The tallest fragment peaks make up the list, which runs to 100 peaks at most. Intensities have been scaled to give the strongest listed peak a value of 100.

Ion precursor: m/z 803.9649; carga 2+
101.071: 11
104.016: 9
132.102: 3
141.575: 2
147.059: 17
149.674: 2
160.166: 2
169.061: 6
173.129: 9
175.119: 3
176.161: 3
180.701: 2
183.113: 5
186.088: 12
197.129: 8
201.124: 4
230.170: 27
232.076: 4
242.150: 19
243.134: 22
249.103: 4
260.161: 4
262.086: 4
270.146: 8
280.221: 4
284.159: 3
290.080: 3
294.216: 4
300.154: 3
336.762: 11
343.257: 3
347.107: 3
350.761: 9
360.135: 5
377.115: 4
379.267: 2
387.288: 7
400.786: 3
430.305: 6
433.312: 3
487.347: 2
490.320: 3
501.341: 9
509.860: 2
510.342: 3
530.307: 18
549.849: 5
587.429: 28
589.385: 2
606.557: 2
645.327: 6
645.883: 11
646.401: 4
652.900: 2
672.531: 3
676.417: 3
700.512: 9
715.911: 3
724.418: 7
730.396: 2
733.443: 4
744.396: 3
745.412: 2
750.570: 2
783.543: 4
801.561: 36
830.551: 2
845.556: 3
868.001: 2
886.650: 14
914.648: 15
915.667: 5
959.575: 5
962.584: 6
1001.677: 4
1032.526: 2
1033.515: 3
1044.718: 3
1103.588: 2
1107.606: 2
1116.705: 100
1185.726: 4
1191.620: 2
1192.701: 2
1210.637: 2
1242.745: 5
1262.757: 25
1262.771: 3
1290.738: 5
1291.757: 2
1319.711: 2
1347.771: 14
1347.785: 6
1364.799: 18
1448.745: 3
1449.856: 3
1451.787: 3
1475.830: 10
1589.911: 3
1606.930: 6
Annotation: 132.102 y1 | 260.161 y2 | 587.429 b1 | 700.512 b2 | 801.561 b3 | 914.648 b4 | 1001.677 b5 | 501.341 b5 2+ | 1116.705 b6 | 645.883 b7 2+ | 1347.771 b8 | 1475.830 b9 | 242.150 y2-H2O | 243.134 y2-NH3 | 300.154 y3-NH3 | 783.543 b3-H2O | 549.849 b6-H2O 2+ | 886.650 a4 | 1606.930 parent | 360.135 internal-C(+71.04)GQ | 377.115 internal-SDC(+71.04) | 101.071 immonium Q | 230.170 whole tag
Best hit: (+229.16)-K(+229.16)ITISDC(+71.04)GQL
Probability correct: 0.99
Modifications: a TMT 6/10/11-plex tag on the N-terminus, a TMT 6/10/11-plex tag on K1 and propionamide on C7 | Elemental formula: C64[13C]8H125N15[15N]2O21S | Theoretical neutral mass: 1605.9166 Da | Precursor mass error: -0.8 ppm | Intensity explained: 50% | Bonds covered: 9 of 9 | Protein: Peptidyl-prolyl cis-trans isomerase A (Ppia, P17742) | Measured neutral mass: 1605.915 Da | Residues the ladder does not order: none

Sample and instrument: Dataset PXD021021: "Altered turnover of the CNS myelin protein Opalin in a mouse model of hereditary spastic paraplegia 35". The sample was prepared from Mus musculus. Recorded for this sample: material: brain myelin; mixed conditions: wild type and FA2H knockout at 6, 13 and 17 months. Peptides were produced with trypsin as the protease. Instrument: LTQ Orbitrap Velos. Processing: isotope clusters collapsed and converted to charge 1; other peaks left as measured.